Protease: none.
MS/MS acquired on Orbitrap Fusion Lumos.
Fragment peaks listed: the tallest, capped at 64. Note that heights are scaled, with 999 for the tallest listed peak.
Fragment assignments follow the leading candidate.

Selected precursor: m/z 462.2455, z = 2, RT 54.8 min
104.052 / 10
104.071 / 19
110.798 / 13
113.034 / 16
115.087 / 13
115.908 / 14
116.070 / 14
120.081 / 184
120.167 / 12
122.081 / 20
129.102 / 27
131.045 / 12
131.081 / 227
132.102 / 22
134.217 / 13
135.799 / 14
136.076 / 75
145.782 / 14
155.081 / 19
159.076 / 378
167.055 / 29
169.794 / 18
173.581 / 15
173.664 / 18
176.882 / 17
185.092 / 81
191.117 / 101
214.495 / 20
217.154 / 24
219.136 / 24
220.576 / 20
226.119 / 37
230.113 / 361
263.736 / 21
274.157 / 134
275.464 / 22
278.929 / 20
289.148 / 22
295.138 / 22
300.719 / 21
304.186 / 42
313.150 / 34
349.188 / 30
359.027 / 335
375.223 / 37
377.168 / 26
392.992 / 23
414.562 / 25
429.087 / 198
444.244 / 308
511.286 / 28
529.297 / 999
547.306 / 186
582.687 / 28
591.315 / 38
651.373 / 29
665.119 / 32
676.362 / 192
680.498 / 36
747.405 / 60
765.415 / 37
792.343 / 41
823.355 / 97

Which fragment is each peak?
- y1 +L, 132.102
- y2 +S, 219.136
- y5 +ITN, 547.306
- y7 +AF, 765.415
- b2 +SA, 159.076
- b3 +A, 230.113
- b6 +FIT, 591.315
- y5-H2O, 529.297
- y6-H2O, 676.362
- y7-H2O, 747.405
- a2, 131.081
- F immonium, 120.081

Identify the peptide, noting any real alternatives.
SAAFITNSL
Certainty: 0.95
Other possibilities: nothing close

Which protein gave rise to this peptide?
Solute carrier family 25 member 33 (SLC25A33, Q9BSK2), residues 137 to 145.